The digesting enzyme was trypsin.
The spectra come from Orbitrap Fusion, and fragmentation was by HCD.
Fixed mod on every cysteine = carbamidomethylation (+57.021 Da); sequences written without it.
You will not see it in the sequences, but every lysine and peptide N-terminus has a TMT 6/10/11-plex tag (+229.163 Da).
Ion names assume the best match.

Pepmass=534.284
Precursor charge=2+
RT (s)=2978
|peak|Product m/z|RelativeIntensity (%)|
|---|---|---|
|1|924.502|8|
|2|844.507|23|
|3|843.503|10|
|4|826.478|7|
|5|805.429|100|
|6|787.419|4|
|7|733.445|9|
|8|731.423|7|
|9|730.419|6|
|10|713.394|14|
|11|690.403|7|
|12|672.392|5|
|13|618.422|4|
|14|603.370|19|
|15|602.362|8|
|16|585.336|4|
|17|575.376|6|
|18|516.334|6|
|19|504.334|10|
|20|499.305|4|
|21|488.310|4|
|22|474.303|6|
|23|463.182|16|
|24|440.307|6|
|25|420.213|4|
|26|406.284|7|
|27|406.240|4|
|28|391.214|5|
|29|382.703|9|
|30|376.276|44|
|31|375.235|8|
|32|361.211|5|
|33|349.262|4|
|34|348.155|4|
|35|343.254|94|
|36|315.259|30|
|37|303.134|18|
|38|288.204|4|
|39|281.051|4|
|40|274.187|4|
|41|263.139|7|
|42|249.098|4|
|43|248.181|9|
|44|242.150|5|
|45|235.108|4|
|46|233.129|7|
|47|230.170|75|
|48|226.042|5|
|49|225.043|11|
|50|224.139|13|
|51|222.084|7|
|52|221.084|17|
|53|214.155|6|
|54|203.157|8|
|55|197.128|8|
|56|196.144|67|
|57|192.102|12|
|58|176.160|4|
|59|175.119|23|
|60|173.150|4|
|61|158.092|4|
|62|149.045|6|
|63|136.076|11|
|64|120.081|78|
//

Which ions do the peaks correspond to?
imm(F) = 120.081, imm(Y) = 136.076, whole tag = 230.170, y2 = 263.139, a1 = 315.259, b1 = 343.254, internal-PYS = 348.155, b2 = 440.307, internal-PYSD = 463.182, a3 = 575.376, b3 = 603.370, b4-H2O = 672.392, b4 = 690.403, b5-H2O = 787.419, b5 = 805.429

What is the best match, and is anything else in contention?
LPYSDFP
Reliability: 0.85
Competing matches: none in contention

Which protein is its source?
Large ribosomal subunit protein uL4m (Mrpl4, A6JNM9), residues 296 to 302 (shared; other genes: 1).

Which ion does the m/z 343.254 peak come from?
The identity of the m/z 343.254 peak is b1: the first residue (L), charge 1+.

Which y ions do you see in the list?
y2.